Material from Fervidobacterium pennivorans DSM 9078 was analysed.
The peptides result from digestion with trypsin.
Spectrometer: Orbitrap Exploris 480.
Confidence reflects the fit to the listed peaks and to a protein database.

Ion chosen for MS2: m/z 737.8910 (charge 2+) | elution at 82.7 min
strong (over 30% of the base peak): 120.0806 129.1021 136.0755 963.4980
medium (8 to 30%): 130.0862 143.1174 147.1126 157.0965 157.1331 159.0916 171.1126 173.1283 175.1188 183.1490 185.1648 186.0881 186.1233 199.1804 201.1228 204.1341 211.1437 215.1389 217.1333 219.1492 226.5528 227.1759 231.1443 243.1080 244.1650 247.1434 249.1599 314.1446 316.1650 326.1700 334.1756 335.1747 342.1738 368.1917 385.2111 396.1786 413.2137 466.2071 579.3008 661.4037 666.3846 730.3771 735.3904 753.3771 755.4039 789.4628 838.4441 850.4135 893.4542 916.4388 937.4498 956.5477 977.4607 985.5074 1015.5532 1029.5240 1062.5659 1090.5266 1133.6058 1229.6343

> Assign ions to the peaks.
a2+ (129.10); y1-NH3+ (130.09); y1+ (147.11); b2+ (157.10); a3+ (186.12); y2+ (204.13); internal GGQ (243.11); internal GGQA (314.14); y3+ (335.17); b4+ (342.17); b5+ (413.21); y5+ (579.30); y7+ (735.39); y8+ (850.41); y9+ (963.50); y10+ (1062.57); y11+ (1133.61)

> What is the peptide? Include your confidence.
VGGQAVIDGVLMMGK (99%)